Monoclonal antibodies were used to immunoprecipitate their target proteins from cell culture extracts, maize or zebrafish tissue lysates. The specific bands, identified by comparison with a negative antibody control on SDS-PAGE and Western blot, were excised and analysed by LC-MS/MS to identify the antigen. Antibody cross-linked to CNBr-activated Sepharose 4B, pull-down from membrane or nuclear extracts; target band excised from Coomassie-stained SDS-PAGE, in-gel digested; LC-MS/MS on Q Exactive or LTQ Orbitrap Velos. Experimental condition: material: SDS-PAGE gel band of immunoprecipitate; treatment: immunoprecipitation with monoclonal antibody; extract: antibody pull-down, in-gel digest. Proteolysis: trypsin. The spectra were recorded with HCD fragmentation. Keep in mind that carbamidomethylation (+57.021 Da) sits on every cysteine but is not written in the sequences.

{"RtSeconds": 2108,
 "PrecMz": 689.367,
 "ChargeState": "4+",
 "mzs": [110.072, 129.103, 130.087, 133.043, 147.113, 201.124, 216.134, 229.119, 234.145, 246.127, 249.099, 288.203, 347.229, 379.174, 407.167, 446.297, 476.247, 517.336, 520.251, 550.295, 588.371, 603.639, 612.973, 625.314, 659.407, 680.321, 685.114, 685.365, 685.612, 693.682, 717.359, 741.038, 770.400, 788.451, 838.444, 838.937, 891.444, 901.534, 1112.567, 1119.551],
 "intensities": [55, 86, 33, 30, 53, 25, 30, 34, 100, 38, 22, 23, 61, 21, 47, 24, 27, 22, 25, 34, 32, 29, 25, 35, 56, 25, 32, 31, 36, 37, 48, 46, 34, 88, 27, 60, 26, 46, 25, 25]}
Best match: QGTHITVVSHSRPVGHCLEAAAVLSK [high]
Modified residues: only the fixed ones; Molecular formula: C118H196N38O36S; Monoisotopic mass: 2753.4395 Da; Intensity explained: 64%; Bonds covered: 9 of 25; From protein: Pyruvate dehydrogenase E1 component subunit beta, mitochondrial (PDHB, P11177); Protein positions: 233-258; Taxon: Homo sapiens; Residues whose order the peaks leave open: Q1-C17
Ion assignments: immonium H = 110.072 | y1-H2O = 129.103 | y1-NH3 = 130.087 | immonium C(cam) = 133.043 | y1 = 147.113 | int. TV = 201.124 | y2-H2O = 216.134 | y2 = 234.145 | y3 = 347.229 | b4-NH3 = 407.167 | y4 = 446.297 | y5 = 517.336 | b5-NH3 = 520.251 | y6 = 588.371 | y7 = 659.407 | precursor-NH3⁴⁺ = 685.114 | precursor-NH3⁴⁺ M+1 = 685.365 | precursor-NH3⁴⁺ M+2 = 685.612 | y8 = 788.451 | b16-H2O²⁺ = 838.444 | b16-NH3²⁺ = 838.937 | y9 = 901.534